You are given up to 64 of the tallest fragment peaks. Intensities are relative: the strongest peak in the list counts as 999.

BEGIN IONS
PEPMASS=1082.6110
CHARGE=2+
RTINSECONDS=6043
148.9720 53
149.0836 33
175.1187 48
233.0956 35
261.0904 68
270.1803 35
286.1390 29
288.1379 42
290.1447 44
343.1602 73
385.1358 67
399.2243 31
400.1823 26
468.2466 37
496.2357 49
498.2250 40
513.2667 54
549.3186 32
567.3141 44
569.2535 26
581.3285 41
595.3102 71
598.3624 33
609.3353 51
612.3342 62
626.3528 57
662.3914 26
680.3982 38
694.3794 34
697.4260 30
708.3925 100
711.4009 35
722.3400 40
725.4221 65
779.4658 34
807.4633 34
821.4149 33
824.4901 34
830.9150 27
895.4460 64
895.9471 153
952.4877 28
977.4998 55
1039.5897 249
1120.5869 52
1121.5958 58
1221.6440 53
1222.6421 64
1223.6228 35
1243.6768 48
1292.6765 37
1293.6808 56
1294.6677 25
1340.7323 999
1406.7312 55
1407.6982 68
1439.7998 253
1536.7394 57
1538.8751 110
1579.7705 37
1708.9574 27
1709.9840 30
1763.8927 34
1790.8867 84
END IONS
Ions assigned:
175.12,y1
270.18,int. GLV
286.14,int. DLG
343.16,b3
399.22,int. DLGL
400.18,int. NDLG
496.24,b5-NH3
513.27,b5
598.36,y6-H2O
626.35,b6
697.43,a7
708.39,b7-NH3
711.40,y15-H2O(2+)
725.42,b7
807.46,b8-NH3
824.49,b8
1039.59,y11
1243.68,y13
1340.73,y14
1439.80,y15
1538.88,y16
1708.96,y18
Shortlist:
- LNDLGLVVPGFPGPATVAGTIR, 0.90
PTMs: none; Elemental formula: C99H162N26O28; Error: +1.0 ppm; Explained intensity: 54%; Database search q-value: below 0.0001; Source protein: Translocation and assembly module TamB C-terminal domain-containing protein (Pden_2678, A1B5H1); Stretches of unproven order: L1-D3, G10-F11, P12-I21

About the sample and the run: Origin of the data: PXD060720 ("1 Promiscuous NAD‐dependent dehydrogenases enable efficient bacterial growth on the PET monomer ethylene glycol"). The sample originates from Paracoccus denitrificans SD1. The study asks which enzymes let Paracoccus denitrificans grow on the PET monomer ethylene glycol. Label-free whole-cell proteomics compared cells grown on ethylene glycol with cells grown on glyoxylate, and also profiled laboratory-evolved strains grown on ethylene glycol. Sample conditions: material: cells. The enzyme used for digestion was trypsin. Mass spectrometer Orbitrap Exploris 480, fragmentation HCD.